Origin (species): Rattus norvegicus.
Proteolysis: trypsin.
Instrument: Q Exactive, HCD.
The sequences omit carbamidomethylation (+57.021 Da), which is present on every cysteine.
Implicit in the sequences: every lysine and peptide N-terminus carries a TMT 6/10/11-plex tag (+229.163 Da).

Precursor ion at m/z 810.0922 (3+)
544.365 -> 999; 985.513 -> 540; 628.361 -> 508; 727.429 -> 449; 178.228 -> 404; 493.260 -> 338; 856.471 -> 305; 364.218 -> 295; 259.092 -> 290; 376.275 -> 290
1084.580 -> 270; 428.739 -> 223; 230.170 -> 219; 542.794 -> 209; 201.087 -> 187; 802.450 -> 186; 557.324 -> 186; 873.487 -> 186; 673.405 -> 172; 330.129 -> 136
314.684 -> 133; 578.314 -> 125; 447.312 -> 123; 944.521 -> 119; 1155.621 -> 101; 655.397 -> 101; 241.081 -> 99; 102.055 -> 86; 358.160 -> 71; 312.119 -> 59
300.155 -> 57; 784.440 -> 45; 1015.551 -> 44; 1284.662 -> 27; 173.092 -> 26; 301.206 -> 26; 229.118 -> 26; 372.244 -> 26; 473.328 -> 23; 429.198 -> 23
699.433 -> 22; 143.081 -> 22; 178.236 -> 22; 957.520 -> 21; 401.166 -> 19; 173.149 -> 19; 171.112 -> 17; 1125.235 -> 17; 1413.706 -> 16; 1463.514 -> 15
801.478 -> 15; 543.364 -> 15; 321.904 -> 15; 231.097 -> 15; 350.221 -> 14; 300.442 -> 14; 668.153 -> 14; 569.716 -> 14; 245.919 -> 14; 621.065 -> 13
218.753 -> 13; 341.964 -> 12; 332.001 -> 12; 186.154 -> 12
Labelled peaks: y1 (376.275), y2 (447.312), y3 (544.365), y4 (673.405), y5 (802.450), y6 (873.487), y7 (944.521), y8 (1015.551), b1 (301.206), b2 (372.244), b4 (557.324), b5 (628.361), b6 (727.429), b7 (856.471), b8 (985.513), b9 (1084.580), b10 (1155.621), b11 (1284.662), b12 (1413.706), y4-H2O (655.397), y5-H2O (784.440), a6 (699.433), a8 (957.520), int. AA (143.081), int. AV (171.112), int. AE-CO (173.092), int. AE (201.087), int. VE (229.118), int. EE-CO (231.097), int. EE-H2O (241.081), int. EE (259.092), int. AVE (300.155), int. AEE-H2O (312.119), int. AEE (330.129), int. VEE (358.160), int. AEEA (401.166), int. AVEE (429.198), Imm-E (102.055), cleaved tag (230.170)
Shortlist:
1. AAGQAVEEVAEEAAAEEPAK (prob. 99%)
PTMs: only the fixed ones
Elemental formula: C98[13C]8H172N24[15N]2O38
Precursor mass error: +0.5 ppm
Share of listed intensity explained: 75%
Backbone bonds with an ion: 18 of 19
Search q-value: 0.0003
From protein: Cancer/testis antigen family 47, member B1 (Ct47b1, A0A0G2K8J5)
Species: Rattus norvegicus
Measured neutral mass: 2427.255 Da